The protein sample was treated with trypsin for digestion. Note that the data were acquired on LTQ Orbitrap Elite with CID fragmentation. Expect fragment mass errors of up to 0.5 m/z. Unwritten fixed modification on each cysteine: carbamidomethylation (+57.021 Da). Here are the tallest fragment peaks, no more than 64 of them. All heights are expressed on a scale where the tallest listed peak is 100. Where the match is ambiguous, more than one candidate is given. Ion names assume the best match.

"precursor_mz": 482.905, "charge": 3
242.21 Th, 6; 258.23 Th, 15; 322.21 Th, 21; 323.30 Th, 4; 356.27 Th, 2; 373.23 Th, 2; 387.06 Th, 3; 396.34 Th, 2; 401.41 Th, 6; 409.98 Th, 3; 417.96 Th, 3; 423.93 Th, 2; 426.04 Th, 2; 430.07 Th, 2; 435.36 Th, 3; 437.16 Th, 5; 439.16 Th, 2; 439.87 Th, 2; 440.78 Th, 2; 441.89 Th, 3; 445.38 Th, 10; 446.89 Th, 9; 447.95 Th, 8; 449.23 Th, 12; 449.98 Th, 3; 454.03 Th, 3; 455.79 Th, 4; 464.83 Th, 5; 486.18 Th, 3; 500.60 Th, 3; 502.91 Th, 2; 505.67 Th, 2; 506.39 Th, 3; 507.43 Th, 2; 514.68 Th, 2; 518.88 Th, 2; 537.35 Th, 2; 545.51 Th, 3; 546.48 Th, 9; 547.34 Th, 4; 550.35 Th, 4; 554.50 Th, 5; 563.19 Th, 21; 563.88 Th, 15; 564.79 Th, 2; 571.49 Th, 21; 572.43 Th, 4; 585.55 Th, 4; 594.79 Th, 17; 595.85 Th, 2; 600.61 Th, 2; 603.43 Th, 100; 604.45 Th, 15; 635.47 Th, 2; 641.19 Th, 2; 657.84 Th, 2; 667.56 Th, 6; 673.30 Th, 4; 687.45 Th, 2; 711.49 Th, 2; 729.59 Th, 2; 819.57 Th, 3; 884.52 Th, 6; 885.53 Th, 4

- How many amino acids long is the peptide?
  Peptide length = 12 residues.

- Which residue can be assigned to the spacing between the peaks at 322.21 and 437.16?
  The spacing of 114.95 matches aspartate (D), whose residue mass is 115.03.

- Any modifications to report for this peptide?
  Yes, it is modified: oxidation on M11.

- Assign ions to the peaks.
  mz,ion
322.21,y2
437.16,y3
550.35,y4
687.45,y5
502.91,y8++
546.48,y9++
603.43,y10++
445.38,y11+++
242.21,b2
356.27,b3
449.23,b8++
563.19,b10++

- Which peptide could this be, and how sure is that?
  LKNSTSEHIDM[Oxidation]R
Certainty: 99%